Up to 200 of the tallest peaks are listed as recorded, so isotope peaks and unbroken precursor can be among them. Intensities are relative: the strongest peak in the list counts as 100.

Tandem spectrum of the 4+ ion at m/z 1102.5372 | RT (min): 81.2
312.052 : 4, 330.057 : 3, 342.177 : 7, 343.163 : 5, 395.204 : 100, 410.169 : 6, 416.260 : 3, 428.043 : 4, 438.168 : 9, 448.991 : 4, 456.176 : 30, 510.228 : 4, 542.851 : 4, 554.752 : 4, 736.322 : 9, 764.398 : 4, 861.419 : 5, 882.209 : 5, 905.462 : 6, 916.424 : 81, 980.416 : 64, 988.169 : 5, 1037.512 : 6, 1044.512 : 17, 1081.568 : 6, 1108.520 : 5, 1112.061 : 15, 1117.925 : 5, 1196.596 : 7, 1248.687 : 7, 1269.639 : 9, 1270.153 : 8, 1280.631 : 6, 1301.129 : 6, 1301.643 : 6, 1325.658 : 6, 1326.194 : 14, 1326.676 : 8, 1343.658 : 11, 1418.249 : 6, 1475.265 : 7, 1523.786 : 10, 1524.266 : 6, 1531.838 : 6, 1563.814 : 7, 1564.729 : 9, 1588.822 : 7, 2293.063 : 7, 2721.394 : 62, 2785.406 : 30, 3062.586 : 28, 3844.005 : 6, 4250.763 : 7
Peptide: EYYINDAGNQINNLALSVEVRYFEALGLEKPM[Oxidation]PEDGYR
Confidence: tentative
What each peak is: int. INN at 342.177, int. IND at 343.163, y3 at 395.204, b3-18 at 438.168, b3 at 456.176, y4 at 510.228, y9(2+) at 554.752, y6 at 736.322, y23(3+) at 905.462, y8 at 980.416, y9-64 at 1044.512, y9 at 1108.520, y22(2+) at 1301.129, y12-64 at 1343.658, y24-64 at 2721.394, y24 at 2785.406

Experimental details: Proteomics-type runs of Bacillus samples. The sample: organism: Bacillus sp. Cleavage enzyme: trypsin.